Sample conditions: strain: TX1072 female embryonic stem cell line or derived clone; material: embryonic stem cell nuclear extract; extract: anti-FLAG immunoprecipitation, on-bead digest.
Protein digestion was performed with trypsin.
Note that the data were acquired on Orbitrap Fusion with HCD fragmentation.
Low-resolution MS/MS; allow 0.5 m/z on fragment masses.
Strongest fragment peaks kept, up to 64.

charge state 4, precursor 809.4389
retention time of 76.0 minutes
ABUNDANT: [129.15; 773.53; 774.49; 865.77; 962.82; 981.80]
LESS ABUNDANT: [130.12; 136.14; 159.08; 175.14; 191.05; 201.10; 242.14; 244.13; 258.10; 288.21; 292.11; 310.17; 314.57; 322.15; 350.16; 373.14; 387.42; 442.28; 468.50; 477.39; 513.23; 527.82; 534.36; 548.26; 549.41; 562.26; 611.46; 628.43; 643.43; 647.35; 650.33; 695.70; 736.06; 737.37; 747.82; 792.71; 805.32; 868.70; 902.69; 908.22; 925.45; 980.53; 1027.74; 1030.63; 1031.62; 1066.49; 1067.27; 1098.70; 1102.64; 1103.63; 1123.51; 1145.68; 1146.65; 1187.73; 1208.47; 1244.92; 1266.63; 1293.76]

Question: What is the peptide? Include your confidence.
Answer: YWYKPEISREQAIALLKDQEPGAFIIR (0.99)

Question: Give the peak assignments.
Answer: imm Y = 136.14 | imm W = 159.08 | y1 = 175.14 | y3²⁺ = 201.10 | y2 = 288.21 | y5²⁺ = 310.17 | a2 = 322.15 | b2 = 350.16 | y7²⁺ = 387.42 | b3 = 513.23 | b8²⁺ = 534.36 | y4 = 548.26 | y15³⁺ = 562.26 | y17³⁺ or y11-H2O²⁺ = 628.43 | b18³⁺ = 736.06 | y7 = 773.53 | y7 13C = 774.49 | p-H2O⁴⁺ = 805.32 | y23³⁺ = 865.77 | b14²⁺ = 868.70 | y8 = 902.69 | b15²⁺ = 925.45 | y25³⁺ = 962.82 | b7 = 980.53 | b16²⁺ = 981.80 | y9 = 1030.63 | y9 13C = 1031.62 | y10 = 1145.68

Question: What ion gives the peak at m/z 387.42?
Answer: That peak, m/z 387.42, is y7²⁺: the last 7 residues (PGAFIIR), charge 2+.

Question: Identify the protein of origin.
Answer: Tensin-1 (Tns1, E9Q0S6), residues 1615 to 1641.

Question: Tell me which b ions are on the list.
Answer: b2, b3, b7, b8, b14, b15, b16 and b18.

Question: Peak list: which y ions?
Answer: y1, y2, y3, y4, y5, y7, y8, y9, y10, y15, y23 and y25.